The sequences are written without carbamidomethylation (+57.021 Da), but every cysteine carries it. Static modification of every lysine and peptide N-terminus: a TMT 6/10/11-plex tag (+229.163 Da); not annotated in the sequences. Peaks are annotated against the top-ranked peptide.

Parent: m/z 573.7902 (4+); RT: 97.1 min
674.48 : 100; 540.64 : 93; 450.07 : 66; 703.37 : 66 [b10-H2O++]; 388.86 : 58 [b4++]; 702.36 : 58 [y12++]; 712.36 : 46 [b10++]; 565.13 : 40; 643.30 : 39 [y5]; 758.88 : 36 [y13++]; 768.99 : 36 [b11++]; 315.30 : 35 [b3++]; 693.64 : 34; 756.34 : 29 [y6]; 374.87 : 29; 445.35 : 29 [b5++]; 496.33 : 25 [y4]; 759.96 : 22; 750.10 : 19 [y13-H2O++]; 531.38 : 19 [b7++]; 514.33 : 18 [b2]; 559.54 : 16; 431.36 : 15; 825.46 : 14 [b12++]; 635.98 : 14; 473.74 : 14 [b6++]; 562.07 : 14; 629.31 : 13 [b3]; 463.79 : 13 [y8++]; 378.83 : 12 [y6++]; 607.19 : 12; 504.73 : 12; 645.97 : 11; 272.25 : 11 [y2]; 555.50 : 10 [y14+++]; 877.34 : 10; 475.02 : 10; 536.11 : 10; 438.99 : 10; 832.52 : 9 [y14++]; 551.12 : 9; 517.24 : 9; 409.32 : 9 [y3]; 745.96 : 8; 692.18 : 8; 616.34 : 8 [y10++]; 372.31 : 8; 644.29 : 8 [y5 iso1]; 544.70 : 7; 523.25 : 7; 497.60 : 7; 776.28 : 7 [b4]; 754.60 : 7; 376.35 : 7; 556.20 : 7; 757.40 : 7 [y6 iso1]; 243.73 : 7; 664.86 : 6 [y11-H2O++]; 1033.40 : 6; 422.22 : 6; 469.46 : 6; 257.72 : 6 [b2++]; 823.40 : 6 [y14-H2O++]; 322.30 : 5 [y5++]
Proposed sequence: FHDFLGDSW(+31.99)GILFSHPR - very likely, 85%
Formula: C105[13C]4H151N26[15N]O28 | Theoretical neutral mass: 2291.1326 Da | Error: -0.4 ppm | Backbone bonds with an ion: 13 of 16 | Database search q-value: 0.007 | Protein match: Peroxiredoxin-6 (Prdx6, O08709) | Organism: Mus musculus | Stretches of unproven order: F1-H2, S8-W9, P16-R17

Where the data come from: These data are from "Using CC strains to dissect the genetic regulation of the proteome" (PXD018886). The biological material was derived from Mus musculus. Liver proteomes from male and female mice of 58 Collaborative Cross inbred strains were profiled to study genetic and sex regulation of protein abundance and map protein QTLs. Samples were multiplexed in twelve TMT11plex sets with a pooled reference channel, each fractionated before LC-MS/MS. Sample conditions: material: liver; strain: Collaborative Cross inbred strains (mixed); mixed: 10 Collaborative Cross mice of both sexes plus pooled reference channel. Cleaved with trypsin. Mass spectrometer Orbitrap Fusion Lumos, fragmentation CID. The fragment scans are low resolution (about ±0.5 m/z).